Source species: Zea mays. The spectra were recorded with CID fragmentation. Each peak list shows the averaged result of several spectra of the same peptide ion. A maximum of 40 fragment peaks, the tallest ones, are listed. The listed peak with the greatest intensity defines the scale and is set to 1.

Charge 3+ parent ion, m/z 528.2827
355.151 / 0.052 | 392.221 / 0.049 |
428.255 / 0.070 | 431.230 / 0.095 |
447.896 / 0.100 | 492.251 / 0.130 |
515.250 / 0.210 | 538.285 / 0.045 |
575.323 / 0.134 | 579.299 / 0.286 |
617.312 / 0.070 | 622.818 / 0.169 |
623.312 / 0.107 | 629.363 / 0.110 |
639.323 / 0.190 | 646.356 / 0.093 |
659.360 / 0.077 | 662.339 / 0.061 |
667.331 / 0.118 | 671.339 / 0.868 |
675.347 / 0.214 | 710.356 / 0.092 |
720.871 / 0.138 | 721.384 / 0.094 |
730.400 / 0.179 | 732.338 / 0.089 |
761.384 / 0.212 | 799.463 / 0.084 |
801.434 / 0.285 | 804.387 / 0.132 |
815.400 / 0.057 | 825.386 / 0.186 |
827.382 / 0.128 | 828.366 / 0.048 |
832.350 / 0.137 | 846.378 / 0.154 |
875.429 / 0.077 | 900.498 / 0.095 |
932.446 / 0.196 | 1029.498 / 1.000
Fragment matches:
1029.498 y10
671.339 y13 2+
579.299 y11 2+
675.347 y6
515.250 y10 2+
932.446 y9
622.818 y12 2+
720.871 y14 2+
804.387 y7
623.312 y12 2+ 13C
447.896 y13 3+
431.230 y4
721.384 y14 2+ 13C
875.429 y8
662.339 y13-H2O 2+
355.151 int(PGAE)
538.285 int(PSKPGA)
Top hit: AAVPSKPGAEFPNAAR, secure
Formula: C70H111N21O21
Monoisotopic mass: 1581.8263 Da
Intensity explained: 58%
Backbone bonds with an ion: 10 of 15
Order not fixed by the main ion series: F11-P12, N13-R16